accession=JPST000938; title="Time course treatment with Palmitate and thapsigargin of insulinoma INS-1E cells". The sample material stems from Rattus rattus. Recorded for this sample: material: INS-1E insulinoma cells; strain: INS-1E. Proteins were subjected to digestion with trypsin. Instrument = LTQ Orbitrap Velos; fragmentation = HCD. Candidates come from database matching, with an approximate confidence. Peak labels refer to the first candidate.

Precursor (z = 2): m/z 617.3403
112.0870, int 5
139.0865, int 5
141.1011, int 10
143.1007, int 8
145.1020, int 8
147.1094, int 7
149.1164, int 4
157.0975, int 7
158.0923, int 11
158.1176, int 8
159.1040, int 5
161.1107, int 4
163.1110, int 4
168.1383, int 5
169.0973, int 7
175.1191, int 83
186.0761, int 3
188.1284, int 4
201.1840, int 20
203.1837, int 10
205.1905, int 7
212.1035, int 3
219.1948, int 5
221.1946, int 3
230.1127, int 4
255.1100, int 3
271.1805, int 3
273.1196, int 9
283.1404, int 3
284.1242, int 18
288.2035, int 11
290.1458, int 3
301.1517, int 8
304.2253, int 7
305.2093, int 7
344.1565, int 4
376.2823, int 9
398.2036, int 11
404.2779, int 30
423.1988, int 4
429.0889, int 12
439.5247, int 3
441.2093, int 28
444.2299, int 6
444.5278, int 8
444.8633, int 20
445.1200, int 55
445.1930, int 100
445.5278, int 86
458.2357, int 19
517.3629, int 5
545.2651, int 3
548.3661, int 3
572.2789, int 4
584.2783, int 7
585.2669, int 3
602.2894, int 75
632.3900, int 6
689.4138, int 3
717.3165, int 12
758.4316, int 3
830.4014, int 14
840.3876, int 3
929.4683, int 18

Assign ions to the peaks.
- 175.1191: y(1)
- 602.2894: y(6)
- 404.2779: b(1)
- 441.2093: y(4)-NH3
- 458.2357: y(4)
- 284.1242: internal-PAD
- 830.4014: y(8)
- 717.3165: y(7)
- 158.0923: y(1)-NH3
- 273.1196: y(2)-NH3
- 376.2823: a(1)
- 305.2093: intact tag
- 584.2783: y(6)-H2O
- 632.3900: b(3)
- 112.0870: immonium R-NH3
- 517.3629: b(2)
- 344.1565: y(3)-NH3
- 290.1458: y(2)
- 758.4316: b(5)-H2O
- 689.4138: b(4)
- 545.2651: y(5)
- 585.2669: y(6)-NH3

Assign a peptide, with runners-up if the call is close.
(+304.21)-VIDGSPADR
ID confidence: confident, 99%